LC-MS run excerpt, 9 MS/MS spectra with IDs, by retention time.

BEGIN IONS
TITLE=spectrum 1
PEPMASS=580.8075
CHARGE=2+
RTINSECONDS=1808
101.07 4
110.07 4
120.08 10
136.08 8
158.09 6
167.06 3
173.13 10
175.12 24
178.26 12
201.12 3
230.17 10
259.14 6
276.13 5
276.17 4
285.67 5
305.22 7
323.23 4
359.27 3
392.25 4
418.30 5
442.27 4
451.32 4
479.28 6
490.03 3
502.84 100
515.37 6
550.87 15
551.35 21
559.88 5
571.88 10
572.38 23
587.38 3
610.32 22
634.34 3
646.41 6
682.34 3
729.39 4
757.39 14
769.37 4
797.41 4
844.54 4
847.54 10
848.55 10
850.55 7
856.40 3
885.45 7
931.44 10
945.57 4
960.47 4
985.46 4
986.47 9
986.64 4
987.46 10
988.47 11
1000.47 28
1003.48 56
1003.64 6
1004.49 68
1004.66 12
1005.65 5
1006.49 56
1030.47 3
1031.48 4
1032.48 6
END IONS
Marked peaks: y1 +R = 175.12 | y2 +T = 276.17 | y5 +MFQ = 682.34 | y6 +S = 769.37 | b1 +[TMTpro]-S = 392.25 | b2 +S = 479.28 | b3 +M = 610.32 | b4 +F = 757.39 | b5 +Q = 885.45 | y1-NH3 = 158.09 | y2-NH3 = 259.14 | a4 = 729.39 | immonium Q = 101.07 | immonium F = 120.08 | tag ion = 305.22
Suggested sequence: [TMTpro]-SSMFQTR [90%]
Modifications: a TMTpro tag on the N-terminus | Explained intensity: 17% | Bond coverage: 6 of 6

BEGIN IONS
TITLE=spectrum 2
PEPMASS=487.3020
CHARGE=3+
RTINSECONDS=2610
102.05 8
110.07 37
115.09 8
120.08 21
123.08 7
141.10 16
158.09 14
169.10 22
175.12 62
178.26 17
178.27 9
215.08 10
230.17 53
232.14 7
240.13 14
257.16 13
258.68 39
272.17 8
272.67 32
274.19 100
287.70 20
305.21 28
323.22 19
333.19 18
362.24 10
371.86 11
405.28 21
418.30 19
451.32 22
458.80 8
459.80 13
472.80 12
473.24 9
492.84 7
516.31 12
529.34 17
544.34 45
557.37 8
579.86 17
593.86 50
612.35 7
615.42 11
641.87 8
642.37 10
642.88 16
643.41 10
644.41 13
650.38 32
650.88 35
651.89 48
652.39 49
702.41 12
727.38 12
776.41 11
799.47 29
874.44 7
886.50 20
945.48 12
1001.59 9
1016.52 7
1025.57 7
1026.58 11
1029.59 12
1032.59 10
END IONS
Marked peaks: y1 +R = 175.12 | y2 +V = 274.19 | y4 +LE = 516.31 | y6 +SV = 702.41 | y7 +P = 799.47 | y8 +S = 886.50 | b1 +[TMTpro]-L = 418.30 | b2++ +R = 287.70 | b6++ = 472.80 | b7++ +L = 529.34 | b8++ +E = 593.86 | y1-NH3 = 158.09 | y2-NH3 = 257.16 | y9-NH3 = 1025.57 | b2-NH3 = 557.37 | b3-NH3 = 644.41 | immonium E = 102.05 | tag ion = 305.21
Suggested sequence: [TMTpro]-LRSPSVLEVR [99%]
Modifications: a TMTpro tag on the N-terminus | Explained intensity: 35% | Bond coverage: 8 of 9

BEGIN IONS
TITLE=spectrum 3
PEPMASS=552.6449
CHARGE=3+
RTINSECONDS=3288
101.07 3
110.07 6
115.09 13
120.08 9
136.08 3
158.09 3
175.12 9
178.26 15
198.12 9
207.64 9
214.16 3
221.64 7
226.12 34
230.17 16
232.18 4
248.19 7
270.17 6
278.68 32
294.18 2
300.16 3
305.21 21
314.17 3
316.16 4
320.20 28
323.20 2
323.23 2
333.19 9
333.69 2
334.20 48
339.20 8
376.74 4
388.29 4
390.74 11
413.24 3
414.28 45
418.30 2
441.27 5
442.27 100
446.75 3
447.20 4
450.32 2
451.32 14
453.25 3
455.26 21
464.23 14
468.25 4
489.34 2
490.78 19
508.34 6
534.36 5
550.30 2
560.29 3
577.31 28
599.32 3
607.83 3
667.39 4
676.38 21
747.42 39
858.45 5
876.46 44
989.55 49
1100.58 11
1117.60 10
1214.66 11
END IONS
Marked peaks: y1 +R = 175.12 | y3 +GT = 333.19 | y4 +M = 464.23 | y5 +L = 577.31 | y6 +V = 676.38 | y7 +A = 747.42 | y8 +E = 876.46 | y9 +L = 989.55 | y10 +Q = 1117.60 | y11 +P = 1214.66 | y11++ = 607.83 | b1 +[TMTpro]-H = 442.27 | b1++ = 221.64 | b2++ +P = 270.17 | b3 +Q = 667.39 | b3++ = 334.20 | b4++ +L = 390.74 | b5++ +E = 455.26 | b6++ +A = 490.78 | y1-NH3 = 158.09 | y3-NH3 = 316.16 | y4-NH3 = 447.20 | y5-NH3 = 560.29 | y8-H2O = 858.45 | y10-NH3 = 1100.58 | y10-H2O++ = 550.30 | y11-NH3++ = 599.32 | b5-NH3++ = 446.75 | a1 = 414.28 | internal PQ-CO = 198.12 | internal PQ = 226.12 | internal EAV = 300.16 | internal LEA = 314.17 | internal PQL = 339.20 | internal LEAV = 413.24 | internal PQLE = 468.25 | immonium Q = 101.07 | immonium H = 110.07 | tag ion = 305.21
Suggested sequence: [TMTpro]-HPQLEAVLMGTR [99%]
Modifications: a TMTpro tag on the N-terminus | Explained intensity: 76% | Bond coverage: 10 of 11

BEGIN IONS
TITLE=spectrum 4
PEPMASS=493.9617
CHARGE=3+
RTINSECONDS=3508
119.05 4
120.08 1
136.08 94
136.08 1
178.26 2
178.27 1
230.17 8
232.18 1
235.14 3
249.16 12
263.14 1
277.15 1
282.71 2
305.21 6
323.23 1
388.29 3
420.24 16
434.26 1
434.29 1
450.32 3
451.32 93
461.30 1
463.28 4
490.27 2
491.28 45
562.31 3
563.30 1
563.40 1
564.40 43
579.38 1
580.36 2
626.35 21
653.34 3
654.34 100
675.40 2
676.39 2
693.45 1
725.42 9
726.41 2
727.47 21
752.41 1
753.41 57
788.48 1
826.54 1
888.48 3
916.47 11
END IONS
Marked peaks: y1 +K[TMTpro] = 451.32 | y2 +L = 564.40 | y2++ = 282.71 | y3 +Y = 727.47 | y4 +V = 826.54 | b1 +[TMTpro]-D = 420.24 | b2 +A = 491.28 | b3 +Y = 654.34 | b4 +V = 753.41 | b5 +Y = 916.47 | y1-NH3 = 434.29 | a2 = 463.28 | a3 = 626.35 | a4 = 725.42 | a5 = 888.48 | internal YV-CO = 235.14 | internal YL-CO = 249.16 | internal YV = 263.14 | internal YL = 277.15 | immonium Y = 136.08 | tag ion = 305.21
Suggested sequence: [TMTpro]-DAYVYLK[TMTpro] [99%]
Modifications: a TMTpro tag on the N-terminus and a TMTpro tag on K7 | Explained intensity: 91% | Bond coverage: 6 of 6

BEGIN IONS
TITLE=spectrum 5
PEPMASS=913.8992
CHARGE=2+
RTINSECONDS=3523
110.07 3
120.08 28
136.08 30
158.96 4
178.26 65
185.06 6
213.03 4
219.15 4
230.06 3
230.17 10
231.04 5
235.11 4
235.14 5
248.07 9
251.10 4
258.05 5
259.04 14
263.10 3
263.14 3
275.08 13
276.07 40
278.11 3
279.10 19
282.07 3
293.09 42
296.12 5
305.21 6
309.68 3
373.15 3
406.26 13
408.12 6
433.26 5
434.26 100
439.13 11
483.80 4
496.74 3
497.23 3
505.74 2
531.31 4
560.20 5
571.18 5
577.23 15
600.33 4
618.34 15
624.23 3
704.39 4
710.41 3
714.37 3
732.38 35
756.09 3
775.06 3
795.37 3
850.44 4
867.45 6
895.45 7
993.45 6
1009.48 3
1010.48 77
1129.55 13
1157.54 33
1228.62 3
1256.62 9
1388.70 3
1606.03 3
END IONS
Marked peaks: y2 +C[Carbamidomethyl]N = 293.09 | y3 +D = 408.12 | y4 +Y = 571.18 | b1 +[TMTpro]-E = 434.26 | b2 +P = 531.31 | b3 +S = 618.34 | b4 +N = 732.38 | b5 +Y = 895.45 | b6 +D = 1010.48 | b7 +F = 1157.54 | b8 +V = 1256.62 | y2-H2O = 275.08 | y2-NH3 = 276.07 | b3-H2O = 600.33 | b4-H2O = 714.37 | b6-NH3 = 993.45 | a1 = 406.26 | a4 = 704.39 | a5 = 867.45 | a7 = 1129.55 | a8 = 1228.62 | internal DF-CO = 235.11 | internal VY-CO = 235.14 | internal YD-CO = 251.10 | internal DF = 263.10 | internal VY = 263.14 | internal NY = 278.11 | internal YD = 279.10 | internal YDC[Carbamidomethyl] = 439.13 | internal PSNYD = 577.23 | immonium F = 120.08 | immonium Y = 136.08 | tag ion = 305.21
Suggested sequence: [TMTpro]-EPSNYDFVYDC[Carbamidomethyl]N [99%]
Modifications: a TMTpro tag on the N-terminus and carbamidomethylation on C11 | Explained intensity: 74% | Bond coverage: 10 of 11

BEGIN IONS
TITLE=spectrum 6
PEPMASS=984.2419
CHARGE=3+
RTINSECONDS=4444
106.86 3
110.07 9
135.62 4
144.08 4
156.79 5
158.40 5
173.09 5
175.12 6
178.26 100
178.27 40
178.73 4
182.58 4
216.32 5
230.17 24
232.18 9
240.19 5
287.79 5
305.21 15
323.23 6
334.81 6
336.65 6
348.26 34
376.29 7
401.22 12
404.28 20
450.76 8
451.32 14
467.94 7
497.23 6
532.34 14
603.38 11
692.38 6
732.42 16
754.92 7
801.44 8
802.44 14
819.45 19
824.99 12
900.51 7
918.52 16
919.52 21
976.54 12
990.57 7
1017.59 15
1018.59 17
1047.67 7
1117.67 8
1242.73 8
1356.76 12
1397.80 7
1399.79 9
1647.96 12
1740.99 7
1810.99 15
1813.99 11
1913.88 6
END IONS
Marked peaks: y1 +K[TMTpro] = 451.32 | b1 +[TMTpro]-V = 404.28 | b2 +Q = 532.34 | b3 +A = 603.38 | b4 +E = 732.42 | b5 +S = 819.45 | b6 +V = 918.52 | b7 +V = 1017.59 | b5-H2O = 801.44 | b6-H2O = 900.51 | a1 = 376.29 | tag ion = 305.21 | b7 isotope = 1018.59
Suggested sequence: [TMTpro]-VQAESVVVSTPVQEFYK[TMTpro]K[TMTpro] [90%]
Modifications: a TMTpro tag on the N-terminus, a TMTpro tag on K17 and a TMTpro tag on K18 | Explained intensity: 26% | Bond coverage: 8 of 17

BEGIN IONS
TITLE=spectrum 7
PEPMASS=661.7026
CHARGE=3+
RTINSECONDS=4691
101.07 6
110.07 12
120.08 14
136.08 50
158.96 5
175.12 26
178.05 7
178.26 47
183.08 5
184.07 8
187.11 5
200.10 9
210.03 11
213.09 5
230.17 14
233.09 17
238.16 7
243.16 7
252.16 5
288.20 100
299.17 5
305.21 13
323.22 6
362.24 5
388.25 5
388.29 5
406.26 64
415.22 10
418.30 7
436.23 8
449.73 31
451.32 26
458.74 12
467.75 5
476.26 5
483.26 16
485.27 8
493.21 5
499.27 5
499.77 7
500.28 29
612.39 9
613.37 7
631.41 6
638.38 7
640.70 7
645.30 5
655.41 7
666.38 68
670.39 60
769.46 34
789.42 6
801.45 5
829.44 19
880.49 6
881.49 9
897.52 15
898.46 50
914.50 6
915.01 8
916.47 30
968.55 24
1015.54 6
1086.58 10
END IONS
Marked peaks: y1 +R = 175.12 | y2 +L = 288.20 | y4 +PD = 500.28 | y5 +I = 613.37 | y6 +G = 670.39 | y7 +V = 769.46 | y8 +Q = 897.52 | y9 +A = 968.55 | y14++ = 789.42 | b1 +[TMTpro]-T = 406.26 | b3 +PY = 666.38 | b4 +Y = 829.44 | b5 +S = 916.47 | b6 +V = 1015.54 | b7 +A = 1086.58 | y4-NH3 = 483.26 | y8-NH3 = 880.49 | b5-H2O = 898.46 | a3 = 638.38 | a4 = 801.45 | internal SV = 187.11 | internal AQ = 200.10 | internal PD = 213.09 | internal VAQ = 299.17 | immonium Q = 101.07 | immonium Y = 136.08 | tag ion = 305.21
Suggested sequence: [TMTpro]-TPYYSVAQVGIPDLR [99%]
Modifications: a TMTpro tag on the N-terminus | Explained intensity: 65% | Bond coverage: 12 of 14

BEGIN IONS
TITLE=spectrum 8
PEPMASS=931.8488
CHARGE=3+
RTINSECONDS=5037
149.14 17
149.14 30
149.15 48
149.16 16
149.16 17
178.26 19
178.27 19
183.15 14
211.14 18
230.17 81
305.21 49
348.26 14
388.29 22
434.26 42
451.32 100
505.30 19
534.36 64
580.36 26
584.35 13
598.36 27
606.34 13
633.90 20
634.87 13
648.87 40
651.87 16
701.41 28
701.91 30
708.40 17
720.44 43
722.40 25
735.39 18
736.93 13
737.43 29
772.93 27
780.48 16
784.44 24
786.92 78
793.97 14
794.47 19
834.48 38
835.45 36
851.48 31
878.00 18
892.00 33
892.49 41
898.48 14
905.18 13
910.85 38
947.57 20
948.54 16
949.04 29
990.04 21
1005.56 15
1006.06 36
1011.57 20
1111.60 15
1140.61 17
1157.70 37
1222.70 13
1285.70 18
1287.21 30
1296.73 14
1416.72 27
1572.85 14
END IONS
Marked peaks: y1 +K[TMTpro] = 451.32 | y2 +M[Oxidation] = 598.36 | y3 +W = 784.44 | y4 +N = 898.48 | y5 +L = 1011.57 | b1 +[TMTpro]-E = 434.26 | b2 +A = 505.30 | b3 +T = 606.34 | b4 +E = 735.39 | b5++ +K[TMTpro] = 584.35 | b6 +E = 1296.73 | b6++ = 648.87 | b7++ +F = 722.40 | b8 +E = 1572.85 | b8++ = 786.92 | b9++ +P = 835.45 | b10++ +L = 892.00 | b11++ +L = 948.54 | b12++ +N = 1005.56 | y2-CH4SO = 534.36 | y3-CH4SO = 720.44 | y4-CH4SO = 834.48 | y5-CH4SO = 947.57 | y7-CH4SO = 1157.70 | tag ion = 305.21 | b10++ isotope = 892.49
Suggested sequence: [TMTpro]-EATEK[TMTpro]EFEPLLNWM[Oxidation]K[TMTpro] [99%]
Modifications: a TMTpro tag on the N-terminus, a TMTpro tag on K5, oxidation on M14 and a TMTpro tag on K15 | Explained intensity: 49% | Bond coverage: 14 of 14

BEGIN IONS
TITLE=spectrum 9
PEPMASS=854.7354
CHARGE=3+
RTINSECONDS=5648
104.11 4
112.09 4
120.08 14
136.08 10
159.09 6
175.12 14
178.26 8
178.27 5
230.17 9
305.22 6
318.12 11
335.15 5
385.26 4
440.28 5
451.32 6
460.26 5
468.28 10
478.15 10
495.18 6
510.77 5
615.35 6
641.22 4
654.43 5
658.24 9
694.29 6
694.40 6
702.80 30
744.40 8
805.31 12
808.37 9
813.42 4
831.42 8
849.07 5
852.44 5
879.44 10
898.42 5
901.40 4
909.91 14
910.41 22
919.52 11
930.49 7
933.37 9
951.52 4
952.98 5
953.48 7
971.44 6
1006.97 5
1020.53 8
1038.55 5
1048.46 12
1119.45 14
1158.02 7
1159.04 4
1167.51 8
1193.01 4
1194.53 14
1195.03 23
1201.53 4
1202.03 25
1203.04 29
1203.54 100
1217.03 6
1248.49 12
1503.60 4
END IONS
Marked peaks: y1 +R = 175.12 | y2 +C[Carbamidomethyl] = 335.15 | y3 +C[Carbamidomethyl] = 495.18 | y4 +Y = 658.24 | y5 +F = 805.31 | y6 +Q = 933.37 | y7 +W = 1119.45 | y8 +E = 1248.49 | y9++ +R = 702.80 | y13++ = 909.91 | b1 +[TMTpro]-Y = 468.28 | b2 +F = 615.35 | b3 +E = 744.40 | b4 +S = 831.42 | b5 +V = 930.49 | b11++ = 879.44 | b12++ +F = 952.98 | y2-NH3 = 318.12 | y3-NH3 = 478.15 | y4-NH3 = 641.22 | y9-NH3++ = 694.29 | y13-NH3++ = 901.40 | b4-H2O = 813.42 | a1 = 440.28 | immonium R-NH3 = 112.09 | immonium F = 120.08 | immonium Y = 136.08 | immonium W = 159.09 | tag ion = 305.22 | y13++ isotope = 910.41 | b12++ isotope = 953.48
Suggested sequence: [TMTpro]-YFESVLDREWQFYC[Carbamidomethyl]C[Carbamidomethyl]R [99%]
Modifications: a TMTpro tag on the N-terminus, carbamidomethylation on C14 and carbamidomethylation on C15 | Explained intensity: 45% | Bond coverage: 14 of 15

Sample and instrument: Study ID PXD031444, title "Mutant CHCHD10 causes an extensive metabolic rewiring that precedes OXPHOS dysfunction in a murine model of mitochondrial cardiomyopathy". Sample organism: Mus musculus. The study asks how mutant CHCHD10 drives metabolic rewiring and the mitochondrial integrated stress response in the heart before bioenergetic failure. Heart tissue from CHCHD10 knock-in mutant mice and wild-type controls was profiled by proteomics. The sample: material: heart. Enzyme used for proteolysis: trypsin. Fragmentation by HCD; spectra measured on Orbitrap Fusion Lumos.